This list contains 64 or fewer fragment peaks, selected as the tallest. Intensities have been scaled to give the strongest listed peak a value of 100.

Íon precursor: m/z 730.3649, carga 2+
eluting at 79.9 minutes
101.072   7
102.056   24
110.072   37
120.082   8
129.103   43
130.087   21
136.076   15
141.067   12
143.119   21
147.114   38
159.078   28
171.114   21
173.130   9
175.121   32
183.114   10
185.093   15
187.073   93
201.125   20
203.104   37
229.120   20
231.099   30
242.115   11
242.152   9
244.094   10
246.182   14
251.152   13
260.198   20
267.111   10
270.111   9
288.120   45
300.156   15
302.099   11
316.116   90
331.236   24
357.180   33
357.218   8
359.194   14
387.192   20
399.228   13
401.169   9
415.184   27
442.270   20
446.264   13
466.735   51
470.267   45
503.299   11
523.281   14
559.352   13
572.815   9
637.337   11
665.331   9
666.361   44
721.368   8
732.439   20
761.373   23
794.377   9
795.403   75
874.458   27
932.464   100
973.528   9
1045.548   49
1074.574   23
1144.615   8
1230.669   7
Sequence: GEEVLHEYTQVR [99%]
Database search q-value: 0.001
Protein: Aldehyde dehydrogenase (NAD(P)(+)) (ALD5, A0A1D8PGT5)
Protein positions: 478-489
Stretches of unproven order: G1-E2, T9-V11
Marked peaks: 101.072 immonium Q | 102.056 immonium E | 110.072 immonium H | 136.076 immonium Y | 159.078 a2 | 175.121 y1 | 187.073 b2 | 201.125 int(EV-CO) | 229.120 int(EV) | 251.152 int(LH) | 267.111 int(HE) | 288.120 a3 | 316.116 b3 | 387.192 a4 | 415.184 b4 | 466.735 y7++ | 503.299 y4 | 523.281 y8++ | 572.815 y9++ | 637.337 y10++ | 665.331 b6 | 666.361 y5 | 721.368 precursor-H2O++ | 794.377 b7 | 795.403 y6 | 932.464 y7 | 1045.548 y8 | 1144.615 y9

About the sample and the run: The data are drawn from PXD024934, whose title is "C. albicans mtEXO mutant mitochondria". Derived from Candida albicans. Experimental condition: material: isolated mitochondria; extract: FASP trypsin digest. Enzymatic digestion was performed using trypsin. Instrument: LTQ Orbitrap Elite (fragmentation by HCD).